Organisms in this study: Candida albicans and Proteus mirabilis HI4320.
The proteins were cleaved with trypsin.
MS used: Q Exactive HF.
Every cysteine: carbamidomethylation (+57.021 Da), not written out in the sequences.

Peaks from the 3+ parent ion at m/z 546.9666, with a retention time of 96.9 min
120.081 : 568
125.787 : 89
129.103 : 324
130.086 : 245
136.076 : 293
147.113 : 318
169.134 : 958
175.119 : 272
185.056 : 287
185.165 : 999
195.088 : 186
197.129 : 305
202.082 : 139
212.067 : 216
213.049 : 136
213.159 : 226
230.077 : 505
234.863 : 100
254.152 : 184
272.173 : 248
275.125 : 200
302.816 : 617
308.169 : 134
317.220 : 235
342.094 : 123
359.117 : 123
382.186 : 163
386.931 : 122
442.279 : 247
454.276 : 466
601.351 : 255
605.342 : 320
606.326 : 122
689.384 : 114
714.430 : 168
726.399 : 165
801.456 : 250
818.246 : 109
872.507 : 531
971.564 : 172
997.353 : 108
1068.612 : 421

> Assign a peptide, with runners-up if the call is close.
1. VIDNEPVGTLFHGLK	0.99

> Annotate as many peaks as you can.
- a2, 185.165
- imm. F, 120.081
- y8, 872.507
- y4, 454.276
- y10, 1068.612
- y1-H2O, 129.103
- y1, 147.113
- y5, 601.351
- y1-NH3, 130.086
- y3, 317.220
- b2, 213.159
- int. PVG, 254.152
- y9, 971.564
- y6, 714.430
- int. HGL, 308.169
- int. DNE, 359.117

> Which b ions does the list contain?
b2.

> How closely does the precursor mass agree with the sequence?
By calculation the m/z is 546.9665, which means an error of +0.2 ppm.

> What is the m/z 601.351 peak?
The peak at m/z 601.351 belongs to y5, i.e. the last 5 residues (FHGLK), charge 1+.

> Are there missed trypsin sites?
None.